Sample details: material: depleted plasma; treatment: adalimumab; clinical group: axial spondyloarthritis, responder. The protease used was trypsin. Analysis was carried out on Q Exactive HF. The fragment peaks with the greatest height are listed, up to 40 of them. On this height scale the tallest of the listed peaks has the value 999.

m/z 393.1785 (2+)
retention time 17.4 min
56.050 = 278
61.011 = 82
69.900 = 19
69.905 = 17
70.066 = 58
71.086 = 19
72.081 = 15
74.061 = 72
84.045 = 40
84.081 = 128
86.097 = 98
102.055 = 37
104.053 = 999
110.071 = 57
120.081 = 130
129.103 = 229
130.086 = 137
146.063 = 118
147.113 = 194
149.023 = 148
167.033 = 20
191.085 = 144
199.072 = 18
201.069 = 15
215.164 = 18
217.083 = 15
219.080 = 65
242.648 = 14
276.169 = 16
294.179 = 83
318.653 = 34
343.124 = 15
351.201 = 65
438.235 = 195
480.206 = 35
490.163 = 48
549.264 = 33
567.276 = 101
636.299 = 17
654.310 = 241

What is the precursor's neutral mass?
Taking the proton mass 1.00728 off the m/z and then multiplying by 2 gives 784.342 Da.

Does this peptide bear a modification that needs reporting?
No.

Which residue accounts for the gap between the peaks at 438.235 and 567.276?
The distance between the peaks is 129.041, which fits the residue mass of glutamate (E), 129.043.

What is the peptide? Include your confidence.
#1 MSESGFK, probability 99%

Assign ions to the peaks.
147.113 (y1), 294.179 (y2), 351.201 (y3), 438.235 (y4), 567.276 (y5), 654.310 (y6), 219.080 (b2), 129.103 (y1-18), 130.086 (y1-17), 276.169 (y2-18), 549.264 (y5-18), 636.299 (y6-18), 318.653 (y6-18^2), 201.069 (b2-18), 191.085 (a2), 199.072 (internal-SE-18), 217.083 (internal-SE), 84.045 (immonium E-18), 84.081 (immonium K-17), 102.055 (immonium E), 104.053 (immonium M), 120.081 (immonium F)

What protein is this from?
Fibronectin (FN1, P02751), residues 2315 to 2321.

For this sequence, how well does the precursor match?
Theoretical m/z = 393.1785, thus error = -0.1 ppm.

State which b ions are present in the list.
b2.

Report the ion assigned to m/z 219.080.
m/z 219.080 is labelled b2, which refers to the first 2 residues (MS), charge 1+.